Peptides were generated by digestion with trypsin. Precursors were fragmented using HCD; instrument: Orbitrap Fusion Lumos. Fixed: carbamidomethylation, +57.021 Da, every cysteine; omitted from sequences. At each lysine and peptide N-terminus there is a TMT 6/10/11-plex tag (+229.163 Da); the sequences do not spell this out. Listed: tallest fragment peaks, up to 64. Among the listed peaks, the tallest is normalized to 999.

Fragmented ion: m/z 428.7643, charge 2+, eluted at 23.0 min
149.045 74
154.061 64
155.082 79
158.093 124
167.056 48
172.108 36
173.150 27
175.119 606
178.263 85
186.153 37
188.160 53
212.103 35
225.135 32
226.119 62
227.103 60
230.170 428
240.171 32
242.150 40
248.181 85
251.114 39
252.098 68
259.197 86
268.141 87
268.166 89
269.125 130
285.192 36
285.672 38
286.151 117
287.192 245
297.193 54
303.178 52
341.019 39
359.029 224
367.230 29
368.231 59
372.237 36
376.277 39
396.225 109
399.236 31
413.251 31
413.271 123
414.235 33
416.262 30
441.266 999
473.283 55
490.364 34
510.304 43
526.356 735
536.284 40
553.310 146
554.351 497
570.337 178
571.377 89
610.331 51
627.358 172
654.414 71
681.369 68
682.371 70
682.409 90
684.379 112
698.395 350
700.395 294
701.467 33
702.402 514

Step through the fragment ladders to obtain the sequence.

With a charge of 2+, the precursor at m/z 428.7643 amounts to 855.514 Da as a neutral molecule.

With water plus a proton (19.018) as the starting point, the y ladder from the C-terminus reads:
y1 175.119: +156.101 = R
y ion 303.178: +128.059 = perhaps Q, or A + G (order unknown)
y ion 416.262: +113.084 = L/I
y ion 473.283: +57.021 = G
y ion 570.337: +97.054 = P
From the final y ion to the full peptide (MH+): 286.18 = G with the terminal +229.16

b series, N-terminal residue first, counted from a proton (1.007):
b1 287.192: +286.185 = G with the terminal +229.16
b3 441.266: +154.074 = perhaps G + P (order unknown)
b4 554.351: +113.085 = L/I
b ion 682.409: +128.058 = perhaps Q, or A + G (order unknown)
MH+ less water exceeds the last b ion by 156.10, corresponding to R

Partial sequence: GPGL{128.058}R. Each L may be isoleucine.

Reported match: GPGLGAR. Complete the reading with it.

128.058: GA, 128.059 by calculation
The whole peptide comes to 855.513 Da, against 855.514 measured.

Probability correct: 0.98
Fragment matches: 155.082: int. PG | 158.093: y1-NH3 | 175.119: y1 | 230.170: whole tag | 242.150: int. LGA | 259.197: a1 | 268.166: int. PGL | 285.672: y6(2+) | 286.151: y3-NH3 | 287.192: b1 | 303.178: y3 | 396.225: int. PGLGA | 399.236: y4-NH3 | 413.271: a3 | 416.262: y4 | 441.266: b3 | 473.283: y5 | 526.356: a4 | 553.310: y6-NH3 | 554.351: b4 | 570.337: y6 | 654.414: a6 | 682.409: b6